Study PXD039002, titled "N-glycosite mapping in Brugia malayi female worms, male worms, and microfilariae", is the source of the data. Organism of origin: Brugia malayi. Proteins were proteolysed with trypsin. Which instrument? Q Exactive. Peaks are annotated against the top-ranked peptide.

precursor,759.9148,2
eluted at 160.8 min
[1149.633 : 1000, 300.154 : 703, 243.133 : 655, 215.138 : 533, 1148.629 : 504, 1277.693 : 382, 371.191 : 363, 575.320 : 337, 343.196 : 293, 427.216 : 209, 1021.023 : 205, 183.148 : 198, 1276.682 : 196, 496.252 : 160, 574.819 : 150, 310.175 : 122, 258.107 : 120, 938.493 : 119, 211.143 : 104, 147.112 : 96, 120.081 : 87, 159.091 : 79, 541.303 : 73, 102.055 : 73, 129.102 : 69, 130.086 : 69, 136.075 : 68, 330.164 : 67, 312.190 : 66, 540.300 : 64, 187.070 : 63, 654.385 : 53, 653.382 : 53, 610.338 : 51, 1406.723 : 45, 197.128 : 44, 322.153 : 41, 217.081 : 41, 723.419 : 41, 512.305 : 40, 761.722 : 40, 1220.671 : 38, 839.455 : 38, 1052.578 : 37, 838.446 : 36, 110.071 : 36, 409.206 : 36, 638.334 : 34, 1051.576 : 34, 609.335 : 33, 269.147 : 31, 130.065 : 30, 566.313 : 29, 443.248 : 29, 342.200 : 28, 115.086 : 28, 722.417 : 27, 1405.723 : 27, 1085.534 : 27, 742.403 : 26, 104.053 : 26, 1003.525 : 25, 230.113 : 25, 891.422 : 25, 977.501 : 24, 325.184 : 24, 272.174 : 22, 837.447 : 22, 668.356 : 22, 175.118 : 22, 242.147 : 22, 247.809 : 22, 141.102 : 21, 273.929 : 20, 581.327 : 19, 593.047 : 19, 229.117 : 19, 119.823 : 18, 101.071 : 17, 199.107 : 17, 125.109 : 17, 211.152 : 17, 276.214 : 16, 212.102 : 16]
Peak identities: {"147.112": "y1", "310.175": "y2", "496.252": "y3", "609.335": "y4", "722.417": "y5", "837.447": "y6", "938.493": "y7", "1051.576": "y8", "1148.629": "y9", "574.819": "y9²⁺", "610.338": "y10²⁺", "1276.682": "y11", "1405.723": "y12", "243.133": "b2", "300.154": "b3", "371.191": "b4", "581.327": "b6", "129.102": "y1-H2O", "130.086": "y1-NH3", "215.138": "a2", "343.196": "a4", "183.148": "int PL-CO", "187.070": "int EG", "211.143": "int PL", "217.081": "int TD", "229.117": "int DL", "258.107": "int EGA", "312.190": "int PLT", "330.164": "int LTD", "342.200": "int DLI", "427.216": "int PLTD", "443.248": "int LTDL", "540.300": "int PLTDL", "653.382": "int PLTDLI", "102.055": "immonium E", "136.075": "immonium Y", "159.091": "immonium W", "1052.578": "y8 iso1", "1406.723": "y12 iso1"}
Best match: IEGAPLTDLIWYK
Reliability: confident
Other contenders: none in contention
Mods: none | Theoretical neutral mass: 1517.8130 Da | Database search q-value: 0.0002 | Precursor neutral mass: 1517.815 Da | Order not shown by the fragments: none